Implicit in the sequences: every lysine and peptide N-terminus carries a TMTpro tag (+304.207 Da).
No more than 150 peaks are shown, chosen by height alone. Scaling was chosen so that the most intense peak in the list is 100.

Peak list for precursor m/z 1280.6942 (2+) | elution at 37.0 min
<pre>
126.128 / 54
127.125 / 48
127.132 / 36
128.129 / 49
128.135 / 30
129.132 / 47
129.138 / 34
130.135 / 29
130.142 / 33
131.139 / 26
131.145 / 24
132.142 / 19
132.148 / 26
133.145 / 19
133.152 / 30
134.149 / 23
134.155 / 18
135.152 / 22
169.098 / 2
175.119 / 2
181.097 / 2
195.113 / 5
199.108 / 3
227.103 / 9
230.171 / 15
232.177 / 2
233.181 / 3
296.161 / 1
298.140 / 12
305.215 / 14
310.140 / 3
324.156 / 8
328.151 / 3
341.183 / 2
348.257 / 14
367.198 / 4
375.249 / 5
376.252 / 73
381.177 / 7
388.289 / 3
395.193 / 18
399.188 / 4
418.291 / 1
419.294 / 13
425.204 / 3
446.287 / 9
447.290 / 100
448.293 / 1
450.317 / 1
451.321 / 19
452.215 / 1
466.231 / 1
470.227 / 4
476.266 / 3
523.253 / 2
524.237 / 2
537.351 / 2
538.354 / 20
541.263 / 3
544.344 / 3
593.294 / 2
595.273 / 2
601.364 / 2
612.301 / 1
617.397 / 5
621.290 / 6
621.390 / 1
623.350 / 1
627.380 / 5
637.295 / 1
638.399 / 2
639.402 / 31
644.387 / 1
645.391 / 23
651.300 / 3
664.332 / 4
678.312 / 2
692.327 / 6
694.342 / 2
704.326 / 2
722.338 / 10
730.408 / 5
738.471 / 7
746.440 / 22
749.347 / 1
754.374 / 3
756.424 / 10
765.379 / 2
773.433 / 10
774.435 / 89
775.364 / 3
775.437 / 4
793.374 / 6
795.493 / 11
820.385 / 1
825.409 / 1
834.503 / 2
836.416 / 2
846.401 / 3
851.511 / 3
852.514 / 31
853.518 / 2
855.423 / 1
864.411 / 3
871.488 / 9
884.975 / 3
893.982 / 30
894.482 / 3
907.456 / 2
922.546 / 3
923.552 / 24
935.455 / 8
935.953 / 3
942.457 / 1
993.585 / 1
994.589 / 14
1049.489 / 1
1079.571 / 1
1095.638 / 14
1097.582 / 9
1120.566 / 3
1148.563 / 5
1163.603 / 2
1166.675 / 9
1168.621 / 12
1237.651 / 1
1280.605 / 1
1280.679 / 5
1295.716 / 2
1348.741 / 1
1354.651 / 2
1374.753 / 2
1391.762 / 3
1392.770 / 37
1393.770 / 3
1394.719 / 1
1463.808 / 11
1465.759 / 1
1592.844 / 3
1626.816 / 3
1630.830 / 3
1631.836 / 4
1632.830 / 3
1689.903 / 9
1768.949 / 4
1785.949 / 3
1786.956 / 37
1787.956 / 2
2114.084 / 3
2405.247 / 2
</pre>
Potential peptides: {"AAPTEPPEAPEATAAGGVTSK": "confident, 99%"}
Modified residues: only the fixed ones | Formula: C99[13C]14H184N24[15N]4O38 | Monoisotopic mass: 2559.3677 Da | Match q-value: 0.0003 | Taxon: Mus musculus | Stretches of unproven order: none
Ions assigned: y1 (451.32), y2 (538.35), y3 (639.40), y4 (738.47), y5 (795.49), y6 (852.51), y7 (923.55), y8 (994.59), y9 (1095.64), y10 (1166.68), y11 (1295.72), y12 (1392.77), y13 (1463.81), y14 (1592.84), y15 (1689.90), y16 (1786.96), y16^2 (893.98), y19 (2114.08), b1 (376.25), b2 (447.29), b3 (544.34), b4 (645.39), b5 (774.44), b6 (871.49), b8 (1097.58), b9 (1168.62), b11 (1394.72), b12 (1465.76), y3-H2O (621.39), y6-H2O (834.50), y12-H2O (1374.75), y16-H2O (1768.95), y16-H2O^2 (884.98), b4-H2O (627.38), b5-H2O (756.42), b8-H2O (1079.57), a1 (348.26), a2 (419.29), a4 (617.40), a5 (746.44), internal AP (169.10), internal PT-H2O (181.10), internal PP (195.11), internal PT (199.11), internal EP (227.10), internal PEA (298.14), internal PTE-H2O (310.14), internal EPP (324.16), internal PTE (328.15), internal PPEA (395.19), internal APTE (399.19), internal PTEP (425.20), internal PEATA (470.23), internal PEAPE (524.24), internal PEATAA (541.26), internal PEAPEA (595.27), internal PPEAPE (621.29), internal PTEPPE (651.30), tag ion (305.22), reporter ion (126.13), reporter ion (127.13), reporter ion (127.13), reporter ion (128.13), reporter ion (128.14), reporter ion (129.13), reporter ion (129.14), reporter ion (130.14), reporter ion (130.14), reporter ion (131.14), reporter ion (131.15), reporter ion (132.14), reporter ion (132.15), reporter ion (133.15), reporter ion (133.15), reporter ion (134.15), reporter ion (134.16), reporter ion (135.15), b2 M+1 (448.29), b5 M+1 (775.44), y6 M+1 (853.52), y16^2 M+1 (894.48), y12 M+1 (1393.77), y16 M+1 (1787.96)

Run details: Species: Mus musculus. Recorded for this sample: run type: fraction series; material: liver; fraction: 22. The proteins had been digested by trypsin. Fragment spectra were generated by HCD and measured on Orbitrap Exploris 480.